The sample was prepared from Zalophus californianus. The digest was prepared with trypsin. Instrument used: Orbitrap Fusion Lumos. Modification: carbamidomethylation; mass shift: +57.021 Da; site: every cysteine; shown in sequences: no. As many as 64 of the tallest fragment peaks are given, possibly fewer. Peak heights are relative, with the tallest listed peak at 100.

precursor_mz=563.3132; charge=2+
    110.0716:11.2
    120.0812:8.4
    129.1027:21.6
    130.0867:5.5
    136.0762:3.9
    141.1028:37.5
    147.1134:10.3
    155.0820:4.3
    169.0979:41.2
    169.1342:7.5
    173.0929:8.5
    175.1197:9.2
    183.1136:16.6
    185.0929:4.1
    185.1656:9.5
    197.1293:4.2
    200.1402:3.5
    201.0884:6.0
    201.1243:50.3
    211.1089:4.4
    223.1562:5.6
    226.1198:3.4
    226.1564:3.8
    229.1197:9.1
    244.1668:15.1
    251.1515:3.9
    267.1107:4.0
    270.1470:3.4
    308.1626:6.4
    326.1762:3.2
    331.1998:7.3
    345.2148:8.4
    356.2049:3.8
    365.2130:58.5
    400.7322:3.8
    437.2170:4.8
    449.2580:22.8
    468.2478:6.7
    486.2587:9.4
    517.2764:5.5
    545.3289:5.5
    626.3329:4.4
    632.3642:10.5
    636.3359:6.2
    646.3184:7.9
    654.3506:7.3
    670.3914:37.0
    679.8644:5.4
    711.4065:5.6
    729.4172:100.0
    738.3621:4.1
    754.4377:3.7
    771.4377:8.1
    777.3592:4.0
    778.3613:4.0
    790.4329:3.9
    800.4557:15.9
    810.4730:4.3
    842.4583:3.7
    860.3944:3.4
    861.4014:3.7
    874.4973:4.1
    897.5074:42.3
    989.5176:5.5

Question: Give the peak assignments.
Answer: 147.1134 y(1) +K, 244.1668 y(2) +P, 345.2148 y(3) +T, 545.3289 y(5) +TV, 632.3642 y(6) +S, 729.4172 y(7) +P, 365.2130 y(7)(2+), 800.4557 y(8) +A, 400.7322 y(8)(2+), 897.5074 y(9) +P, 449.2580 y(9)(2+), 229.1197 b(2) +EV, 326.1762 b(3) +P, 129.1027 y(1)-H2O, 130.0867 y(1)-NH3, 226.1564 y(2)-H2O, 711.4065 y(7)-H2O, 356.2049 y(7)-H2O(2+), 211.1089 b(2)-H2O, 308.1626 b(3)-H2O, 201.1243 a(2), 141.1028 int(PA-CO), 169.0979 int(PA), 169.1342 int(VP-CO), 185.0929 int(PS), 197.1293 int(VP), 486.2587 int(PSTVT)

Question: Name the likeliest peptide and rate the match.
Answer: EVPAPSTVTPK (near certain, 99%)